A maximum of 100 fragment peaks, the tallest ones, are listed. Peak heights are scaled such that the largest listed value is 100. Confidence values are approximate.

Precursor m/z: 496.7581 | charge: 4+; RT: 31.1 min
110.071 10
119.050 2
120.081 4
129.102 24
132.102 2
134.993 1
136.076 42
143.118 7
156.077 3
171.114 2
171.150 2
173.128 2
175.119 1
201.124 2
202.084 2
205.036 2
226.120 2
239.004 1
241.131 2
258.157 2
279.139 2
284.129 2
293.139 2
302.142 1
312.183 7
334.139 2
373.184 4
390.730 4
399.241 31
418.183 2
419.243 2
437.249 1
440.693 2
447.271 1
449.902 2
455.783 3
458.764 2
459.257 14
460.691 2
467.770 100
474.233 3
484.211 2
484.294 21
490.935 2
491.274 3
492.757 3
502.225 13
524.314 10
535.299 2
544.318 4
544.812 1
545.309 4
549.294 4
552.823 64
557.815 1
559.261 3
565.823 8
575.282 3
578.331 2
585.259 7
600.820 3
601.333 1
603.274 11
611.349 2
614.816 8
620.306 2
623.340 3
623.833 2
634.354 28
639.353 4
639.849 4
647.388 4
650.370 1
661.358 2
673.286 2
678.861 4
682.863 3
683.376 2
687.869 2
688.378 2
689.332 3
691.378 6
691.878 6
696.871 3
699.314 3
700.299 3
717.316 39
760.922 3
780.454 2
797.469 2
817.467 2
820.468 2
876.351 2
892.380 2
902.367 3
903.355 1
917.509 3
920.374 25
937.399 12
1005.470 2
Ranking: {"TRDETNYGIPQRALRGH": 0.99}
PTMs: none
Chemical formula: C83H134N30O27
Precursor mass error: -0.1 ppm
Share of listed intensity explained: 65%
Taxon: Homo sapiens
Stretches of unproven order: T1-R2, Q11-G16
Ions assigned: 110.071 imm(H); 136.076 imm(Y); 143.118 internal GI-CO; 156.077 y1; 171.114 internal GI; 226.120 internal PQ; 241.131 b2-NH3; 258.157 b2; 293.139 b5-H2O^2; 302.142 b5^2; 312.183 y8^3; 373.184 b3; 419.243 y7^2; 440.693 b7^2; 459.257 y8-NH3^2; 460.691 b8-NH3^2; 467.770 y8^2; 474.233 a4; 484.211 b4-H2O; 502.225 b4; 524.314 y9^2; 552.823 y10^2; 575.282 a5; 585.259 b5-H2O; 603.274 b5; 634.354 y11^2; 682.863 y12-NH3^2; 691.378 y12^2; 691.878 y12^2 isotope; 699.314 b6-H2O; 717.316 b6; 917.509 y8-NH3; 920.374 b8-NH3; 937.399 b8

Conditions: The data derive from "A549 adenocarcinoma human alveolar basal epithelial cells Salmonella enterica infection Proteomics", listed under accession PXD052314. The study covers Escherichia coli and Homo sapiens. Conditions of this sample: strain: A549; material: cells. Protease: none. Fragmentation by HCD; spectra measured on Orbitrap Exploris 480.